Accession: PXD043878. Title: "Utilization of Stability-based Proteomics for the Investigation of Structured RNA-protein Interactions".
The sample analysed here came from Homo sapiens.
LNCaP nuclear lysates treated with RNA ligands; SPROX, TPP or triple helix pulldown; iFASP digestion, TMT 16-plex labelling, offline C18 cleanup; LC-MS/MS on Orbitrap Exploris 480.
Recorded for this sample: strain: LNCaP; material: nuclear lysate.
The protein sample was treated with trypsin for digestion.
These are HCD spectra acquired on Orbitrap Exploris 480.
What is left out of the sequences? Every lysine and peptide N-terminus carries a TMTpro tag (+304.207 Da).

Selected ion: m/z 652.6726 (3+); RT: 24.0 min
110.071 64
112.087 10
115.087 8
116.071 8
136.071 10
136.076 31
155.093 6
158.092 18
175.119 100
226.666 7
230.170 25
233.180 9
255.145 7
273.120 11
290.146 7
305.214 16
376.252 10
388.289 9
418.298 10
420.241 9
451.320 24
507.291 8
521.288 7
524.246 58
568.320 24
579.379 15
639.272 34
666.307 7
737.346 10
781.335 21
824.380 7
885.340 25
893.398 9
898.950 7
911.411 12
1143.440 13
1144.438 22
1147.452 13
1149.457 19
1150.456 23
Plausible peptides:
1. AMDDSSVTEHQK 99%
Elemental formula: C69[13C]14H136N18[15N]4O29S | Monoisotopic mass: 1954.9915 Da | Precursor error: +2.3 ppm | Backbone bonds with an ion: 7 of 11 | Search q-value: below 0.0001 | From protein: Carnitine O-acetyltransferase (CRAT, P43155) | Species: Homo sapiens
Matched peaks:
- 110.07: immonium H
- 305.21: whole tag
- 376.25: b1
- 451.32: y1
- 507.29: b2
- 579.38: y2
- 737.35: b4
- 824.38: b5
- 893.40: b6-18
- 911.41: b6